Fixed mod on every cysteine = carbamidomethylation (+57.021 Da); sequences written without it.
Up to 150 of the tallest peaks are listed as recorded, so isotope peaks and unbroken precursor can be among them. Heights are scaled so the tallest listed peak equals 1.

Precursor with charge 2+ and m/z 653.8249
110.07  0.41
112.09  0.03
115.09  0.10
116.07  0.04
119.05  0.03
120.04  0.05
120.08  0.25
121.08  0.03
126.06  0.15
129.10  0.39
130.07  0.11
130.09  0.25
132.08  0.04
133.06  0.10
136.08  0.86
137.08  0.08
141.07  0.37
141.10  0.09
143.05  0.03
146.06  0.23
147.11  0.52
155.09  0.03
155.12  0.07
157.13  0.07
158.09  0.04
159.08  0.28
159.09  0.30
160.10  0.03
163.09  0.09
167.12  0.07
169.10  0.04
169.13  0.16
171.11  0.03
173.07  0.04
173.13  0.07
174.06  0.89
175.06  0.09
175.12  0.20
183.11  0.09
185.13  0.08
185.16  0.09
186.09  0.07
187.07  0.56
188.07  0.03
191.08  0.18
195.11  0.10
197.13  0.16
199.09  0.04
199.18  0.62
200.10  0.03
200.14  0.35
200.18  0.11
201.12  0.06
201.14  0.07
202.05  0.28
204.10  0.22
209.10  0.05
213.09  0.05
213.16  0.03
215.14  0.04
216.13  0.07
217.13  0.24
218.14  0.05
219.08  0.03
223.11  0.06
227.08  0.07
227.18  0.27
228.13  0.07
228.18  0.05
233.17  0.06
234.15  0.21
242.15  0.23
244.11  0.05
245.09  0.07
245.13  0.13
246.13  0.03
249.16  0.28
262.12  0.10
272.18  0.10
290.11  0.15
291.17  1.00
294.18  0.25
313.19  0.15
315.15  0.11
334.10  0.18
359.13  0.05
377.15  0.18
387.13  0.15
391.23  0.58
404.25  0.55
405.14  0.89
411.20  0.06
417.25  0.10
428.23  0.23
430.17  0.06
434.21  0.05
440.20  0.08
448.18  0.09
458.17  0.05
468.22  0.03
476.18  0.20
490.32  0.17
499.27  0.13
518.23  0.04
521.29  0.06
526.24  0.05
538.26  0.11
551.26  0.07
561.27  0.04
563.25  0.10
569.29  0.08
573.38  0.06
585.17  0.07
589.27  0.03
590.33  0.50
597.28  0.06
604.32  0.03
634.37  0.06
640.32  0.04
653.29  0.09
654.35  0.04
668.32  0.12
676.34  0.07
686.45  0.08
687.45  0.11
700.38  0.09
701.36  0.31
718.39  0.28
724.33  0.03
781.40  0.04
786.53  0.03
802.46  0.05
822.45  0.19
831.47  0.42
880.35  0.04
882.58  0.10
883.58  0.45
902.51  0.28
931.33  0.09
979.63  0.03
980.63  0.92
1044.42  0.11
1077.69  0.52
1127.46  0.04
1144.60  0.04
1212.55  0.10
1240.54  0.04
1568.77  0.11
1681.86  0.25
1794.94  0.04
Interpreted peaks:
147.11  y1
234.15  y2
291.17  y3
404.25  y4
590.33  y5
718.39  y6
831.47  y7
902.51  y8
187.07  b2
405.14  b3
476.18  b4
589.27  b5
129.10  y1-H2O
130.09  y1-NH3
216.13  y2-H2O
700.38  y6-H2O
701.36  y6-NH3
387.13  b3-H2O
458.17  b4-H2O
159.08  a2
377.15  a3
448.18  a4
561.27  a5
313.19  int. ALQ
428.23  int. LQW
499.27  int. ALQW
159.09  imm. W
160.10  imm. W iso1
188.07  b2 iso1
Assignment: ADW(+31.99)ALQWIGSK
Confidence: 90%
Runners-up: none
Modified residues: dioxidation on W3 | Monoisotopic mass: 1305.6354 Da | Error: -0.1 ppm | Explained intensity: 34% | Bonds covered: 9 of 10 | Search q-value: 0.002 | Observed mass: 1305.635 Da

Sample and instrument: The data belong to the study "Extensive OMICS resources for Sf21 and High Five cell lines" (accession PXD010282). Species listed for the study: Spodoptera frugiperda and Trichoplusia ni. The sample: strain: Sf21; material: cells; extract: tryptic peptides, high pH reversed-phase prefractionated; method: MaxQuant Andromeda peak list, HCD FTMS. enzyme=trypsin. Fragments with a clear isotope pattern were recalculated as singly charged ions.